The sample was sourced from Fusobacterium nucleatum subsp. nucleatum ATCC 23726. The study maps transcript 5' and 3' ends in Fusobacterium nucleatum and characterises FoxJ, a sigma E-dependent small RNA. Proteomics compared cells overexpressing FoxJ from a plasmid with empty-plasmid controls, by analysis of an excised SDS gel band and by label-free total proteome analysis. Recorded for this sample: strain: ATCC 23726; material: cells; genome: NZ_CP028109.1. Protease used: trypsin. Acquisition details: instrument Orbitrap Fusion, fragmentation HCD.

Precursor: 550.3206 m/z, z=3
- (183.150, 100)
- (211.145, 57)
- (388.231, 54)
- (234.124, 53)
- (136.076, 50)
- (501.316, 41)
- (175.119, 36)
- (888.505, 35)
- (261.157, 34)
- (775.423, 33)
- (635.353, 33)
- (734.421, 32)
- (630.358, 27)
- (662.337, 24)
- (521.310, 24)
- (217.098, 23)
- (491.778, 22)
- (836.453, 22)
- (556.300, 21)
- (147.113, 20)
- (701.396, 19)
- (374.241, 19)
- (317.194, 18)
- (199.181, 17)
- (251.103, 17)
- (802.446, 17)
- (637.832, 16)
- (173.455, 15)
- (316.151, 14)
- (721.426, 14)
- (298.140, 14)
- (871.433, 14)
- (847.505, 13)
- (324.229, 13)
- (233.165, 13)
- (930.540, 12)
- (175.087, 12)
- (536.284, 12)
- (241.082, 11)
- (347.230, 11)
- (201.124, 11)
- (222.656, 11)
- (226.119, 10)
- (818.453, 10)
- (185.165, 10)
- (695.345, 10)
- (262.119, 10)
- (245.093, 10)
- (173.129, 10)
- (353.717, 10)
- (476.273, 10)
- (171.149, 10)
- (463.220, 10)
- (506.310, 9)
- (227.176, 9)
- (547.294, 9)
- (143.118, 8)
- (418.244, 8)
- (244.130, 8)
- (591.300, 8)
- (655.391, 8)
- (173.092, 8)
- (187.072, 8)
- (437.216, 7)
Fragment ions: y4+ 388.23, y5+ 501.32, y1+ 175.12, b5+ 635.35, b6+ 734.42, y6+ 630.36, y7+ 701.40, y3+ 317.19, y8+ 802.45, b7+ 847.51, b8-H2O+ 930.54, int VLH(+57.02)E 536.28, a2+ 171.15, b4+ 506.31, int LH(+57.02)E 437.22
Top hit: VVLH(+57.02)EVLTAELAAAR
How sure: medium, 65%
Next best: (+57.02)-VVLHEVLTAELAAAR (very low, 5%)
Same sequence; the site is what is uncertain.